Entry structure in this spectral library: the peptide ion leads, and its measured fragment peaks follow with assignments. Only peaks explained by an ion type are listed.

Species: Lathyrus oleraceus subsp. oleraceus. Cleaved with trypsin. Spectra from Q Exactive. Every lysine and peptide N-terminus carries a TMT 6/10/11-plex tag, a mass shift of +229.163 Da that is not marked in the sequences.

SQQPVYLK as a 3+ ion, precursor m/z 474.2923
136.076 ... 36 = immonium Y
169.133 ... 24 = internal PV-CO
197.129 ... 4 = internal PV
230.170 ... 57 = intact tag
289.207 ... 3 = a1+
317.202 ... 22 = b1+
359.249 ... 3 = y1-NH3+
376.275 ... 55 = y1+
417.267 ... 17 = a2+
427.251 ... 20 = b2-H2O+
445.261 ... 67 = b2+
489.360 ... 34 = y2+
545.324 ... 30 = a3+
556.291 ... 6 = b3-NH3+
573.319 ... 100 = b3+
652.422 ... 47 = y3+
670.369 ... 3 = b4+
741.446 ... 3 = a5+
751.493 ... 5 = y4+
769.440 ... 5 = b5+
Confidence: confident

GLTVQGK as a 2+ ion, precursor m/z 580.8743
230.170 ... 78 = intact tag
259.197 ... 7 = a1+
287.191 ... 30 = b1+
372.281 ... 25 = a2+
376.275 ... 14 = y1+
400.275 ... 26 = b2+
433.296 ... 36 = y2+
473.329 ... 11 = a3+
483.311 ... 4 = b3-H2O+
501.323 ... 49 = b3+
544.329 ... 7 = y3-NH3+
561.355 ... 31 = y3+
571.866 ... 3 = p-H2O++
572.398 ... 10 = a4+
600.391 ... 21 = b4+
660.427 ... 13 = y4+
728.447 ... 19 = b5+
761.474 ... 16 = y5+
785.476 ... 4 = b6+
1160.740 ... 100 = p+
Confidence: confident

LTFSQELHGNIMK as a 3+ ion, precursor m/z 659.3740
110.072 ... 89 = immonium H
120.081 ... 17 = immonium F
230.170 ... 100 = intact tag
315.259 ... 9 = a1+
343.254 ... 21 = b1+
376.275 ... 56 = y1+
422.216 ... 5 = internal LHGN
444.303 ... 15 = b2+
507.316 ... 31 = y2+
563.375 ... 4 = a3+
591.371 ... 26 = b3+
593.329 ... 5 = b8++
620.397 ... 7 = y3+
678.403 ... 20 = b4+
734.442 ... 6 = y4+
778.465 ... 8 = a5+
791.464 ... 37 = y5+
806.457 ... 31 = b5+
907.512 ... 18 = a6+
917.495 ... 5 = b6-H2O+
928.523 ... 9 = y6+
935.503 ... 59 = b6+
1048.589 ... 15 = b7+
Confidence: confident

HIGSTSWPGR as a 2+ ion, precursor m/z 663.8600
158.093 ... 12 = y1-NH3+
175.119 ... 26 = y1+
230.170 ... 100 = intact tag
312.167 ... 33 = y3-NH3+
329.193 ... 23 = y3+
339.234 ... 13 = a1+
367.229 ... 63 = b1+
515.274 ... 16 = y4+
847.407 ... 21 = y8+
960.494 ... 23 = y9+
Confidence: confident

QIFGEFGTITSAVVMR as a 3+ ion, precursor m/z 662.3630
120.081 ... 91 = immonium F
158.092 ... 7 = y1-NH3+
159.076 ... 8 = internal GT
175.119 ... 27 = y1+
187.071 ... 7 = internal GE
187.144 ... 10 = internal TI-CO
203.121 ... 4 = internal VM-CO
205.097 ... 7 = internal FG
215.139 ... 5 = internal TI
230.170 ... 24 = intact tag
231.115 ... 5 = internal VM
242.113 ... 12 = internal TSA-H2O
258.145 ... 12 = internal SAV
260.124 ... 10 = internal TSA
306.159 ... 6 = y2+
330.234 ... 12 = a1+
358.228 ... 62 = b1+
359.192 ... 10 = internal TSAV
388.201 ... 7 = y3-NH3+
405.227 ... 8 = y3+
443.322 ... 10 = a2+
471.313 ... 55 = b2+
504.296 ... 14 = y4+
575.333 ... 17 = y5+
590.387 ... 7 = a3+
618.381 ... 38 = b3+
675.402 ... 42 = b4+
763.413 ... 69 = y7+
776.450 ... 33 = a5+
804.445 ... 100 = b5+
876.497 ... 13 = y8+
923.519 ... 9 = a6+
951.514 ... 15 = b6+
977.543 ... 4 = y9+
1008.536 ... 20 = b7+
1016.555 ... 6 = y10-H2O+
1034.566 ... 11 = y10+
1081.591 ... 5 = a8+
1091.573 ... 16 = b8-H2O+
1109.581 ... 8 = b8+
Confidence: confident

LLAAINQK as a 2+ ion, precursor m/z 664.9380
230.170 ... 100 = intact tag
315.259 ... 17 = a1+
343.254 ... 37 = b1+
376.276 ... 21 = y1+
428.345 ... 4 = a2+
456.338 ... 28 = b2+
486.325 ... 3 = y2-H2O+
499.381 ... 3 = a3+
504.335 ... 8 = y2+
527.376 ... 29 = b3+
598.413 ... 30 = b4+
601.353 ... 4 = y3-NH3+
618.378 ... 18 = y3+
711.496 ... 9 = b5+
731.462 ... 6 = y4+
802.501 ... 9 = y5+
825.541 ... 9 = b6+
873.537 ... 6 = y6+
986.620 ... 9 = y7+
1328.867 ... 39 = p+
Confidence: confident